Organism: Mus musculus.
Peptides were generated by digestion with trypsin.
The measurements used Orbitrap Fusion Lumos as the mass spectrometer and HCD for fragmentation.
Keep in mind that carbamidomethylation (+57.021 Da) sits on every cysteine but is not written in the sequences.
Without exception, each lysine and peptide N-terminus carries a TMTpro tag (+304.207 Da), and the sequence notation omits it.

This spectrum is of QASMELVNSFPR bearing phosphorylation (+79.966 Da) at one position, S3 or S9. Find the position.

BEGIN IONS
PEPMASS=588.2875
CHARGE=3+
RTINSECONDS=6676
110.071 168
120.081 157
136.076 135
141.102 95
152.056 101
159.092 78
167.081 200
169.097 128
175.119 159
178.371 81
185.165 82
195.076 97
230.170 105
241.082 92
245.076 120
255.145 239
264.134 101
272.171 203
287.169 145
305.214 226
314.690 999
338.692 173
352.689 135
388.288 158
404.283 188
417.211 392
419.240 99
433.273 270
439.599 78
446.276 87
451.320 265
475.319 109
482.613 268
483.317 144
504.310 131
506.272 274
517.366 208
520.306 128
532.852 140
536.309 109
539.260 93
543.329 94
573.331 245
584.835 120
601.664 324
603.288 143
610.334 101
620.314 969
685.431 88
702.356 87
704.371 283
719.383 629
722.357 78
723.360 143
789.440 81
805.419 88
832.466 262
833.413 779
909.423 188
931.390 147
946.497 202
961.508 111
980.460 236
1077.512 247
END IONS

Placement on S3 fits y4 at 506.272, y5 at 620.314 and y6 at 719.383; placement on S9 does not. The site is S3, that is, QAS[+79.9663]MELVNSFPR.

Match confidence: 99%
Annotation: 620.314 is y5 | 833.413 is b5-H3PO4 | 719.383 is y6 | 704.371 is b4-H3PO4 | 506.272 is y4 | 433.273 is b1 | 832.466 is y7 | 573.331 is b3-H3PO4 | 255.145 is y2-NH3 | 305.214 is cleaved tag | 272.171 is y2 | 946.497 is b6-H3PO4 | 175.119 is y1 | 120.081 is immonium F | 931.390 is b5 | 603.288 is y5-NH3 | 504.310 is b2 | 961.508 is y8 | 419.240 is y3 | 702.356 is y6-NH3